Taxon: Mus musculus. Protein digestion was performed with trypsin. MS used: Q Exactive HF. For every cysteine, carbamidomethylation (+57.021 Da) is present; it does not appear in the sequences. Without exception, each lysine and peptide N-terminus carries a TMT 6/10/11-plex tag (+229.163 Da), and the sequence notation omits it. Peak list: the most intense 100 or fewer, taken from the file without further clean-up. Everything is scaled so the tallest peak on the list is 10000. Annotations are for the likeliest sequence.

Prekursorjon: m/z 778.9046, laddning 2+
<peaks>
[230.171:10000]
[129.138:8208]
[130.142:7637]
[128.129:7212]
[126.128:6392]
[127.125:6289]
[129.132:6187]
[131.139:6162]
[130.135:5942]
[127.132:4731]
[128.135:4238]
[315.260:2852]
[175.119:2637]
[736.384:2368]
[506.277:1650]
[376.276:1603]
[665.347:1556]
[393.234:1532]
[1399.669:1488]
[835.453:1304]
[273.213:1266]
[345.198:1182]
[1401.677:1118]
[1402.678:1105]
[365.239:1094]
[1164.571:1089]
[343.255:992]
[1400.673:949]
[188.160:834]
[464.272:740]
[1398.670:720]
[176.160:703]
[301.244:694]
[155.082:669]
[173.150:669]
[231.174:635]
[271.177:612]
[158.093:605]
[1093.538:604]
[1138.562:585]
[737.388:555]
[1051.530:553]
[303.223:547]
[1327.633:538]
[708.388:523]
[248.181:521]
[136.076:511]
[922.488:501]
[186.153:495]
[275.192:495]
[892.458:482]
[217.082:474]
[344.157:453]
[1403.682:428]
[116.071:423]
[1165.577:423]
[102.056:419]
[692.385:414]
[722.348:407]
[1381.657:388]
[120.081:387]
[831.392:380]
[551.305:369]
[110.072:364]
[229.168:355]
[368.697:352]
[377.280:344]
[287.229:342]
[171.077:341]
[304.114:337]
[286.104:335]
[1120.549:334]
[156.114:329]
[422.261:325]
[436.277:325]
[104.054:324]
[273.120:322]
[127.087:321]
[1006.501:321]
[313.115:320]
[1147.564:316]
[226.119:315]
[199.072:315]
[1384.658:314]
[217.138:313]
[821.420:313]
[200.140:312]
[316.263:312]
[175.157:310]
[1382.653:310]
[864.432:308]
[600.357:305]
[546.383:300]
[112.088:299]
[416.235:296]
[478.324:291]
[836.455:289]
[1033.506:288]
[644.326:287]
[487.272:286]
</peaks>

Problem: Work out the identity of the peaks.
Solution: y1+ 175.119; y4+ 506.277; y6+ 722.348; y7+ 821.420; y8+ 892.458; y9+ 1006.501; y10+ 1093.538; y11+ 1164.571; b1+ 393.234; b2+ 464.272; b3+ 551.305; b4+ 665.347; b5+ 736.384; b6+ 835.453; b7+ 922.488; b8+ 1051.530; b9+ 1138.562; y1-NH3+ 158.093; y2-NH3+ 271.177; b9-H2O+ 1120.549; a1+ 365.239; a2+ 436.277; a5+ 708.388; int(ASN) 273.120; int(SES-H2O) 286.104; int(SES) 304.114; int(ASNA) 344.157; immonium E 102.056; immonium M 104.054; immonium R-NH3 112.088; immonium Y 136.076; cleaved tag 230.171; reporter ion 126.128; reporter ion 127.125; reporter ion 127.132; reporter ion 128.129; reporter ion 128.135; reporter ion 129.132; reporter ion 129.138; reporter ion 130.135; reporter ion 130.142; reporter ion 131.139; cleaved tag isotope 231.174; b5+ isotope 737.388; b6+ isotope 836.455; y11+ isotope 1165.577

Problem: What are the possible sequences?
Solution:
#1 YASNAVSESMIR, probability 99%

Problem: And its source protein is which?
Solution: Aspartyl aminopeptidase (Dnpep, Q9Z2W0), residues 379 to 390; it is shared, with other genes numbering 1.

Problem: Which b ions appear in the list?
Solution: b1, b2, b3, b4, b5, b6, b7, b8 and b9.